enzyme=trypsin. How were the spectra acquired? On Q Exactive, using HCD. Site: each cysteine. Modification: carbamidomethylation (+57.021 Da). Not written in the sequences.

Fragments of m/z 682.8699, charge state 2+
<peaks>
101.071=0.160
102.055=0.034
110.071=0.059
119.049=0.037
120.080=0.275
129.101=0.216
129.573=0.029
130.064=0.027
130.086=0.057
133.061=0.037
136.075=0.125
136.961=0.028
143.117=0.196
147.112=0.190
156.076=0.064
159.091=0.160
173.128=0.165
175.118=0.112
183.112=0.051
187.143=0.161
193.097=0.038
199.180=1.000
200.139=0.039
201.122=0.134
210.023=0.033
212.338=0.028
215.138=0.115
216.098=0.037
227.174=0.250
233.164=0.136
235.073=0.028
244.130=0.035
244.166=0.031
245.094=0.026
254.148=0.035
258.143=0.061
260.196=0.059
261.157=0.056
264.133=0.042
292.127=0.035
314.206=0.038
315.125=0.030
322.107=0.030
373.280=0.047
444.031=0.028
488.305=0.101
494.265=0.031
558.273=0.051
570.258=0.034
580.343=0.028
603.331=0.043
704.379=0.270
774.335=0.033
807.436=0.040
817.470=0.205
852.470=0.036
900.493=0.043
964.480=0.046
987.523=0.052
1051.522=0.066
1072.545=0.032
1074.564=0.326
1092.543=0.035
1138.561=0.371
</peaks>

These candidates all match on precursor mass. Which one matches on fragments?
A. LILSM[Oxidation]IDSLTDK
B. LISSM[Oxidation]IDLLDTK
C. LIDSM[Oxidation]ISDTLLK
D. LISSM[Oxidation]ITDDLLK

It's D: LISSM[Oxidation]ITDDLLK.

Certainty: 99%
Annotated peaks: y1-H2O 129.101, y1-NH3 130.086, y1 147.112, int IS-CO 173.128, int IS-H2O 183.112, int IT-CO 187.143, a2 199.180, int IS 201.122, int IT 215.138, b2 227.174, int SM[Oxidation] 235.073, y2 260.196, b3 314.206, int SSM[Oxidation] 322.107, y3 373.280, y4 488.305, y5 603.331, y6 704.379, y7 817.470, y8-CH4SO 900.493, y9 1051.522, y10-CH4SO 1074.564, y10 1138.561